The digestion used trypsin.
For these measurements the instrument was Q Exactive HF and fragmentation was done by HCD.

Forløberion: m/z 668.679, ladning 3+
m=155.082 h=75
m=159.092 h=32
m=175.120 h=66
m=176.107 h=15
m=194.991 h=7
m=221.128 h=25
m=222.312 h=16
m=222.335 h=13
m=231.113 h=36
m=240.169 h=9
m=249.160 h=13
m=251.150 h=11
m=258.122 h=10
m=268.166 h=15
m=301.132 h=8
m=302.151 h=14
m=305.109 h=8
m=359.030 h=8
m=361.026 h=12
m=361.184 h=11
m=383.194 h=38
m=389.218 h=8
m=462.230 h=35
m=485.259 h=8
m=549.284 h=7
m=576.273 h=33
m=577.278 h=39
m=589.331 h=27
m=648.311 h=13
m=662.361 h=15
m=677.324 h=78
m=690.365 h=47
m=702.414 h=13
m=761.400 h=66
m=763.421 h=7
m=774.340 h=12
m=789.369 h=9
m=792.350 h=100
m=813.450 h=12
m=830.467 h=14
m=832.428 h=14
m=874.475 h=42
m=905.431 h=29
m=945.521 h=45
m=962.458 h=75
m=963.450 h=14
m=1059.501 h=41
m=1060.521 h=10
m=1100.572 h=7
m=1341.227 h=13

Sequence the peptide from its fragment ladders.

The precursor has m/z 668.679 and charge 3+, which gives a neutral mass of 2003.015 Da.

y ions, from the C-terminus, starting at water plus a proton (19.018):
y1 175.120: +156.102 = R
y? 361.184: +186.064 = possibly W, or A + D, or E + G (order not shown)
y? 462.230: +101.046 = T
y? 576.273: +114.043 = N
y? 677.324: +101.051 = T
y? 792.350: +115.026 = D
y? 905.431: +113.081 = L/I
y? 962.458: +57.027 = G
y? 1059.501: +97.043 = P
From the final y ion to the whole peptide (MH+): 944.52 = a gap, not read here

b ladder, starting at 1.007 for a proton, read from the N-terminus:
b? 577.278: +576.271 = a gap, not read here
b? 690.365: +113.087 = L/I
b? 761.400: +71.035 = A
b? 874.475: +113.075 = L/I
b? 945.521: +71.046 = A

Partial sequence: [576.271 Da]LALAPGLDTNT[186.064 Da]R. L is written for L/I.

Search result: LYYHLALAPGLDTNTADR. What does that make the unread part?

576.271 Da is LYYH, whose residues add up to 576.270.
186.064 Da is AD, whose residues add up to 186.064.
Total: 2003.011 Da calculated, 2003.015 Da from the precursor.

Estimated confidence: confident, 99%
Explained peaks:
155.082	internal PG
175.120	y1
249.160	a2
251.150	internal HL
268.166	internal PGL
301.132	internal YH
361.184	y3
383.194	internal PGLD
462.230	y4
549.284	a4
576.273	y5
577.278	b4
677.324	y6
690.365	b5
761.400	b6
774.340	y7-H2O
792.350	y7
874.475	b7
905.431	y8
945.521	b8
962.458	y9
1059.501	y10